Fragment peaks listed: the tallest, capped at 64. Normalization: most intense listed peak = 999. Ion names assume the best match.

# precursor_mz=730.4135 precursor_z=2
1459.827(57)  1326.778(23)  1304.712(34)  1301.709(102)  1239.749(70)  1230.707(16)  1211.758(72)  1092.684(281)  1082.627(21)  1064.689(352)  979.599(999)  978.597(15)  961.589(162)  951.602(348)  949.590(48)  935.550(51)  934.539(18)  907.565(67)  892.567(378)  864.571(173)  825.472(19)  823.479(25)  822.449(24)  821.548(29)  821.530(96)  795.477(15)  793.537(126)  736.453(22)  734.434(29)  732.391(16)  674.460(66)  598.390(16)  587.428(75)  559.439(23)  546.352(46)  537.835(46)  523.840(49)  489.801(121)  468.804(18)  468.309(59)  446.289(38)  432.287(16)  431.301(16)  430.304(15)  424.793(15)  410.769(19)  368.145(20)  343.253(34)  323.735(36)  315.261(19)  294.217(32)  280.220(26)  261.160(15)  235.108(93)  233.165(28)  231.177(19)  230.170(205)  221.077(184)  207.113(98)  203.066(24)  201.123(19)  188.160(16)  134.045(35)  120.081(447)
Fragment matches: y1 +D 134.045; y2 +S 221.077; y3 +F 368.145; b1 +[TMT6plex]-K[TMT6plex] 587.428; b2 +S 674.460; b3 +F 821.530; b4 +A 892.567; b5 +S 979.599; b6 +L 1092.684; b7 +F 1239.749; b8 +S 1326.778; y2-18 203.066; b5-18 961.589; b6-18^2 537.835; a1 559.439; a3 793.537; a4 864.571; a5 951.602; a6 1064.689; a7 1211.758; precursor 1459.827; int(SL) 201.123; int(SF-28) 207.113; int(LF-28) 233.165; int(SF) 235.108; int(LF) 261.160; imm. F 120.081; intact tag 230.170
Assignment: [TMT6plex]-K[TMT6plex]SFASLFSD, 0.99
Molecular formula: C62[13C]8H108N12[15N]2O19; Calculated monoisotopic mass: 1458.8124 Da; Share of listed intensity explained: 80%; Backbone bonds with an ion: 8 of 8; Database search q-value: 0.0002; Measured neutral mass: 1458.812 Da; Residues the ladder does not order: none

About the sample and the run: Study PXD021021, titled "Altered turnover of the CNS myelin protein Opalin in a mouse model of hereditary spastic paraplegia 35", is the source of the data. The sample analysed here came from Mus musculus. Conditions of this sample: material: brain myelin; mixed conditions: wild type and FA2H knockout at 6, 13 and 17 months. Protein digestion was performed with trypsin. The mass spectrometer was LTQ Orbitrap Velos. Peaks come from MaxQuant's processed lists, in which most multiply charged fragments are given as 1+.